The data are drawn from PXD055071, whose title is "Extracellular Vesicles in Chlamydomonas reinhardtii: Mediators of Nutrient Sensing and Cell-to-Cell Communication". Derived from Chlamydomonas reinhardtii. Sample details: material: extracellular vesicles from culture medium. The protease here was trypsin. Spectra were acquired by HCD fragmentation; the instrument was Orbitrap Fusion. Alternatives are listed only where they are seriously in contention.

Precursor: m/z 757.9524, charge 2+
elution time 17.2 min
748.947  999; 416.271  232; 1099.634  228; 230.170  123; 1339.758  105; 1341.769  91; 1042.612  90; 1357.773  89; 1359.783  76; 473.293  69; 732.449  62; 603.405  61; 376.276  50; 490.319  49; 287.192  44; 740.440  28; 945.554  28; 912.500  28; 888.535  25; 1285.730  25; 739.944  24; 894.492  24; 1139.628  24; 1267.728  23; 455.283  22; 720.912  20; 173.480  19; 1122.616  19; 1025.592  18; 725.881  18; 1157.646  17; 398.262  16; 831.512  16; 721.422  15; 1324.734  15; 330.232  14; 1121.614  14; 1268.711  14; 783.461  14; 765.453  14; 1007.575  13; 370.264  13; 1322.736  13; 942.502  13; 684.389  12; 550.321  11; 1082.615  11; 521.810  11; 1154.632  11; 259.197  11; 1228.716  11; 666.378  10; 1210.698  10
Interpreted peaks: no ion series assigned
Peptide call: no confident match
Precursor neutral mass: 1513.890 Da